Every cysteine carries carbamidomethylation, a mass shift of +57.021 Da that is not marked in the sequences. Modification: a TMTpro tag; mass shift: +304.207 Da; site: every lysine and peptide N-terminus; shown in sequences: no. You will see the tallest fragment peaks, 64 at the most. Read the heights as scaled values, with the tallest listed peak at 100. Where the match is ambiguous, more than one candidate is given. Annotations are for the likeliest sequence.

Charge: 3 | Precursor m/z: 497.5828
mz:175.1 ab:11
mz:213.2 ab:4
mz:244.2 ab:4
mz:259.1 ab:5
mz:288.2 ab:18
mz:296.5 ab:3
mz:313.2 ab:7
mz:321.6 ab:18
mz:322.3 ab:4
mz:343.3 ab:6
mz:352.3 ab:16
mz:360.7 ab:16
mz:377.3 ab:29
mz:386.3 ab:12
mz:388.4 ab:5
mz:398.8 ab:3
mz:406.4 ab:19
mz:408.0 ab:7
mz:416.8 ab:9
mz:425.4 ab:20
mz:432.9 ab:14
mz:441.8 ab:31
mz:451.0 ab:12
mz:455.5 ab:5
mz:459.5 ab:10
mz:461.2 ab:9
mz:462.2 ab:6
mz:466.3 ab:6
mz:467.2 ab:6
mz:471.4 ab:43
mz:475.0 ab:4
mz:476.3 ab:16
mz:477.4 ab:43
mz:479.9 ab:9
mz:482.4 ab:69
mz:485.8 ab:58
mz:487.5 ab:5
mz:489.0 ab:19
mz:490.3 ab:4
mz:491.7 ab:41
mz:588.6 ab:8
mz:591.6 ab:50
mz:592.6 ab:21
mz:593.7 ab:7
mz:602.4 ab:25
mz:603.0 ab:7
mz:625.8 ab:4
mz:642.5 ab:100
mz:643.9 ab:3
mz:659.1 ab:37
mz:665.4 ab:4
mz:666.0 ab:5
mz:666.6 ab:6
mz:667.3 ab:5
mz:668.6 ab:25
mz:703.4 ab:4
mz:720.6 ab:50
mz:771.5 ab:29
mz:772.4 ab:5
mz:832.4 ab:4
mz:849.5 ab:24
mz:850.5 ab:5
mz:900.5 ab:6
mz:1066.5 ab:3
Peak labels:
| m/z | ion |
|---|---|
| 175.1 | y1 |
| 288.2 | y2 |
| 425.4 | y3 |
| 482.4 | y4 |
| 642.5 | y5 |
| 321.6 | y5 2+ |
| 771.5 | y6 |
| 386.3 | y6 2+ |
| 900.5 | y7 |
| 451.0 | y7 2+ |
| 406.4 | b1 |
| 477.4 | b2 |
| 591.6 | b3 |
| 720.6 | b4 |
| 849.5 | b5 |
| 1066.5 | b7 |
| 602.4 | b8 2+ |
| 659.1 | b9 2+ |
| 377.3 | y6-H2O 2+ |
| 441.8 | y7-H2O 2+ |
| 459.5 | b2-H2O |
| 703.4 | b4-NH3 |
| 491.7 | precursor-H2O 3+ |
| 592.6 | b3 13C |
| 772.4 | y6 13C |
| 850.5 | b5 13C |
Possible peptides: {"TANEECGHLR": "99%"}
Share of listed intensity explained: 65%; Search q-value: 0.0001; Organism: Mus musculus

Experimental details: Organism(s): Mus musculus. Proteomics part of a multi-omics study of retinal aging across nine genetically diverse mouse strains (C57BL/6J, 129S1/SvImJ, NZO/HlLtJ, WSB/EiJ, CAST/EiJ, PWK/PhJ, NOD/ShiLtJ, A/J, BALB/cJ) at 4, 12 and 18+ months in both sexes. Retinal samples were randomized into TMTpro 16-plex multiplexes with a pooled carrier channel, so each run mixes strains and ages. Sample conditions: material: retina; mixed conditions: nine mouse strains at 4, 12 and 18 months, both sexes, plus pooled carrier channel. Proteolytic enzyme: trypsin. Spectra were recorded on Orbitrap Eclipse using CID fragmentation. MS2 resolution: low (0.5 m/z tolerance).